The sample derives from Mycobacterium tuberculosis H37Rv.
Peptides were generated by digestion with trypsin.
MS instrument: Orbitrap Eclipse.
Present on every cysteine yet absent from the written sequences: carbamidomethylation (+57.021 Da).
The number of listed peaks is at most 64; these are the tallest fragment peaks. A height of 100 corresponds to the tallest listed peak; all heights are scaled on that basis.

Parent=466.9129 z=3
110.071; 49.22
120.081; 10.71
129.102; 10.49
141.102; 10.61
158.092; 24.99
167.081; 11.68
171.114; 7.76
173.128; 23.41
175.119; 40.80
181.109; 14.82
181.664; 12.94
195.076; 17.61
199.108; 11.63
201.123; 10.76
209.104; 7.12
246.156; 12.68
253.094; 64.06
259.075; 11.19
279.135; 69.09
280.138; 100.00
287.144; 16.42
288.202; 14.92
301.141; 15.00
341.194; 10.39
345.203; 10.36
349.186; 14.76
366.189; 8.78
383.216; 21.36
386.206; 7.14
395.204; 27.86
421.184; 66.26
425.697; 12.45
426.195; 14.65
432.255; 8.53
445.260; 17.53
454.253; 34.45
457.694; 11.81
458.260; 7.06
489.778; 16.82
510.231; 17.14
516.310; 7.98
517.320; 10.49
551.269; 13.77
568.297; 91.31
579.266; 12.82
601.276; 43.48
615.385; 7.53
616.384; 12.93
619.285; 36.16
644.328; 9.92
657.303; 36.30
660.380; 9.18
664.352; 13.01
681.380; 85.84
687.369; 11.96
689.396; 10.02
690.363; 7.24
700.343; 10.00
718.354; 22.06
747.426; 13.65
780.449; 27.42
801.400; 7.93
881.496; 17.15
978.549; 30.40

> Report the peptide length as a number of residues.
Residues: 13.

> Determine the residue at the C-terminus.
Arginine (R).

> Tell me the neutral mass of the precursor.
1397.717 Da = 3 × (m/z − 1.00728).

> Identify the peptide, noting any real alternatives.
#1 HDPAPTVLNAHAR - 99%

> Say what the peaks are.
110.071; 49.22 immonium H
120.081; 10.71 unassigned
129.102; 10.49 unassigned
141.102; 10.61 unassigned
158.092; 24.99 y(1)-NH3
167.081; 11.68 unassigned
171.114; 7.76 int. PT-CO
173.128; 23.41 int. TV-CO
175.119; 40.80 y(1)
181.109; 14.82 int. AH-CO
181.664; 12.94 unassigned
195.076; 17.61 unassigned
199.108; 11.63 int. PT
201.123; 10.76 int. TV
209.104; 7.12 int. AH
246.156; 12.68 y(2)
253.094; 64.06 b(2)
259.075; 11.19 unassigned
279.135; 69.09 unassigned
280.138; 100.00 unassigned
287.144; 16.42 unassigned
288.202; 14.92 unassigned
301.141; 15.00 b(6)-H2O++
341.194; 10.39 y(6)++
345.203; 10.36 unassigned
349.186; 14.76 unassigned
366.189; 8.78 y(3)-NH3
383.216; 21.36 y(3)
386.206; 7.14 unassigned
395.204; 27.86 unassigned
421.184; 66.26 b(4)
425.697; 12.45 unassigned
426.195; 14.65 unassigned
432.255; 8.53 unassigned
445.260; 17.53 unassigned
454.253; 34.45 y(4)
457.694; 11.81 unassigned
458.260; 7.06 unassigned
489.778; 16.82 y(9)++
510.231; 17.14 unassigned
516.310; 7.98 unassigned
517.320; 10.49 unassigned
551.269; 13.77 y(5)-NH3
568.297; 91.31 y(5)
579.266; 12.82 unassigned
601.276; 43.48 b(6)-H2O
615.385; 7.53 unassigned
616.384; 12.93 unassigned
619.285; 36.16 b(6)
644.328; 9.92 unassigned
657.303; 36.30 unassigned
660.380; 9.18 unassigned
664.352; 13.01 y(6)-NH3
681.380; 85.84 y(6)
687.369; 11.96 unassigned
689.396; 10.02 unassigned
690.363; 7.24 a(7)
700.343; 10.00 b(7)-H2O
718.354; 22.06 b(7)
747.426; 13.65 unassigned
780.449; 27.42 y(7)
801.400; 7.93 unassigned
881.496; 17.15 y(8)
978.549; 30.40 y(9)

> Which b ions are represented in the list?
b2, b4, b6 and b7.

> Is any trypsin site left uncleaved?
There are none.

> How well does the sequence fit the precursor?
theoretical_mz=466.9127; error=+0.3 ppm.

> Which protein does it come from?
Probable oxalyl-CoA decarboxylase OxcA (oxcA, O53639), residues 501 to 513.